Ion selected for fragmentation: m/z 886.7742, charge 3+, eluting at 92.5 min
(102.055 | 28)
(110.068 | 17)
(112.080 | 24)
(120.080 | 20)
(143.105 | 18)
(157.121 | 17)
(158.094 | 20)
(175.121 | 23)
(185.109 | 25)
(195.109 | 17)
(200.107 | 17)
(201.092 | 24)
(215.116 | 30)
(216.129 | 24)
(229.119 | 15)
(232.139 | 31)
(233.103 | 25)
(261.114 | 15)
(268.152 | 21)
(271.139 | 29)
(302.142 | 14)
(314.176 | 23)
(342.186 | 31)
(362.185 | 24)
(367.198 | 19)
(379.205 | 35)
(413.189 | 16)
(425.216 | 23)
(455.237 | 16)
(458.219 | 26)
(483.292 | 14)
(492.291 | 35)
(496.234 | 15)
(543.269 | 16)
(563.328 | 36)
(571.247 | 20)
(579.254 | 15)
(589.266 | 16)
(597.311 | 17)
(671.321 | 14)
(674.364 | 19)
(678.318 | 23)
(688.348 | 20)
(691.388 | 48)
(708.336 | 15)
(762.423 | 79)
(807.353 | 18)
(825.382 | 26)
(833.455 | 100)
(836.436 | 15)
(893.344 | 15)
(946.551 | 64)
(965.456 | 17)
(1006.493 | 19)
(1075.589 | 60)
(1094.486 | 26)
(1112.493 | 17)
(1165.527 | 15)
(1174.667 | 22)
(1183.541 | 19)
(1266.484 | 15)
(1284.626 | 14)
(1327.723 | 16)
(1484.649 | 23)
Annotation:
175.121  y1 +R
232.139  y2 +G
379.205  y3 +F
492.291  y4 +L
563.328  y5 +A
691.388  y6 +Q
762.423  y7 +A
833.455  y8 +A
946.551  y9 +L
1075.589  y10 +E
1174.667  y11 +V
589.266  b5
825.382  b7 +VH
1112.493  b10 +GTE
1183.541  b11 +A
1484.649  b14 +TEA
158.094  y1-NH3
215.116  y2-NH3
362.185  y3-NH3
674.364  y6-NH3
571.247  b5-H2O
965.456  b9-H2O
1094.486  b10-H2O
1165.527  b11-H2O
102.055  a1
229.119  int. VE
271.139  int. AAQ
120.080  imm(F)
Leading candidate: EMTNLVHGTEATEAVELAAQALFGR
Match confidence: 0.99
Chemical formula: C114H184N32O39S | Explained intensity: 57% | Bonds covered: 15 of 24 | Measured neutral mass: 2657.301 Da

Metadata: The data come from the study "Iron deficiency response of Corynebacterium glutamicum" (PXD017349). This sample is of Corynebacterium glutamicum ATCC 13032 origin. The sample: strain: ATCC 13032; genotype: wild type; material: cells; medium: glucose minimal medium; time: late exponential phase; treatment: regular iron; dose: 36 µM iron. Peptides were generated by digestion with trypsin. MS/MS acquired on TripleTOF 6600.